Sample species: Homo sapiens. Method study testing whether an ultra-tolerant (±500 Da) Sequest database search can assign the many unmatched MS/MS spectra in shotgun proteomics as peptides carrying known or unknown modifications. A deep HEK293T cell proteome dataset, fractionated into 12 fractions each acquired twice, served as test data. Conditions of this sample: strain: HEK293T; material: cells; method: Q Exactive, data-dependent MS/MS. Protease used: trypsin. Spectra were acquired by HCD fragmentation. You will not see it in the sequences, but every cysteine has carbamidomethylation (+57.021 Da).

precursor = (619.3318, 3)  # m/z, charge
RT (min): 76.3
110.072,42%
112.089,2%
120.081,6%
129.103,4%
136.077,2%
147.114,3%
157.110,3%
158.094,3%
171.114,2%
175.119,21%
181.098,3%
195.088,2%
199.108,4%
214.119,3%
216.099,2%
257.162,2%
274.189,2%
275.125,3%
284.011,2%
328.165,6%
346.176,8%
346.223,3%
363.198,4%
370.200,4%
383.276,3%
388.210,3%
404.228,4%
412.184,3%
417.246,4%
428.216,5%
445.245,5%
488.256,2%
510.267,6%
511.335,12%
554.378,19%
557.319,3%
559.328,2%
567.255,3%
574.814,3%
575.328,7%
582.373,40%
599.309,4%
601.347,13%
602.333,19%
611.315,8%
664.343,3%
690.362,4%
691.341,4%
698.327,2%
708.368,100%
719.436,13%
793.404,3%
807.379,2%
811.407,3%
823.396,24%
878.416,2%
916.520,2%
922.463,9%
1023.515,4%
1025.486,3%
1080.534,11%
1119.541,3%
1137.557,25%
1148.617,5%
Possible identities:
* RIIQAHGGTVDPTFTSR - near certain
Precursor mass error: +1.9 ppm
Intensity explained: 76%
From protein: PAX-interacting protein 1 (PAXIP1, Q6ZW49)
Protein positions: 631-647
Taxon: Homo sapiens
Peak annotations:
175.119 → y(1)
363.198 → y(3)
510.267 → y(4)
611.315 → y(5)
708.368 → y(6)
823.396 → y(7)
922.463 → y(8)
1023.515 → y(9)
1080.534 → y(10)
1137.557 → y(11)
383.276 → b(3)
511.335 → b(4)
582.373 → b(5)
719.436 → b(6)
417.246 → b(8)(2+)
1148.617 → b(11)
574.814 → b(11)(2+)
157.110 → y(1)-18
158.094 → y(1)-17
346.176 → y(3)-17
690.362 → y(6)-18
691.341 → y(6)-17
1119.541 → y(11)-18
916.520 → b(9)-18
554.378 → a(5)
171.114 → PT-28 internal
181.098 → PT-18 internal
195.088 → HG internal
199.108 → PT internal
216.099 → GGT internal
110.072 → H immonium
112.089 → R-17 immonium
120.081 → F immonium